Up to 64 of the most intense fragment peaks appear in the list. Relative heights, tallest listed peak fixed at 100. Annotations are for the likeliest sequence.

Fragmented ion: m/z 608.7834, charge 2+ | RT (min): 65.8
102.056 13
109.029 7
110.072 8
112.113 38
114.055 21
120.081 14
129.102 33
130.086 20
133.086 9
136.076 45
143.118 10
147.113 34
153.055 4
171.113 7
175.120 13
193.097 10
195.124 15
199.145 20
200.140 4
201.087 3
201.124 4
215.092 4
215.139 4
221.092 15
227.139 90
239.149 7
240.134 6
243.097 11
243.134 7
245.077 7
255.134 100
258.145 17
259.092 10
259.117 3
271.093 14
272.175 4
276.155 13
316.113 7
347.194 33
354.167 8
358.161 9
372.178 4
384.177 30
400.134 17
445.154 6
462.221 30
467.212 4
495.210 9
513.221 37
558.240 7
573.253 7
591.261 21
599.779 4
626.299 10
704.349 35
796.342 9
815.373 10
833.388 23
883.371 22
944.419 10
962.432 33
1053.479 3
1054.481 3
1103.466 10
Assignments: 147.113 (y1); 276.155 (y2); 347.194 (y3); 462.221 (y4); 591.261 (y5); 704.349 (y6); 833.388 (y7); 962.432 (y8); 255.134 (b2); 384.177 (b3); 513.221 (b4); 626.299 (b5); 129.102 (y1-H2O); 130.086 (y1-NH3); 258.145 (y2-H2O); 573.253 (y5-H2O); 815.373 (y7-H2O); 944.419 (y8-H2O); 495.210 (b4-H2O); 112.113 (a1); 227.139 (a2); 599.779 (parent-H2O 2+); 201.087 (int AE); 215.139 (int EL-CO); 243.134 (int EL); 245.077 (int DE); 259.092 (int EE); 316.113 (int EDA); 354.167 (int EEL-H2O); 358.161 (int LED); 372.178 (int EEL); 445.154 (int EDAE); 102.056 (imm E)
Best hit: (+26.02)-LDEELEDAEK
Probability: 85%
Lower-ranked matches: something else (prob. 15%)
Precursor mass error: +1.3 ppm
Intensity explained: 69%
Bond coverage: 8 of 9
Protein match: 26S proteasome non-ATPase regulatory subunit 6 (PSMD6, Q15008)
Location: 84-93
Neutral mass: 1215.552 Da

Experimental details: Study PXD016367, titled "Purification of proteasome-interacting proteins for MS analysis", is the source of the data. This sample is of Homo sapiens origin. Sample details: strain: HCT116; material: cells; genotype: PSMD6-EGFP-3xFLAG knock-in (homozygous); treatment: formaldehyde cross-linking 0.2%; extract: anti-FLAG pull-down, FLAG peptide elution. For digestion, trypsin was used. Measured on Q Exactive (HCD).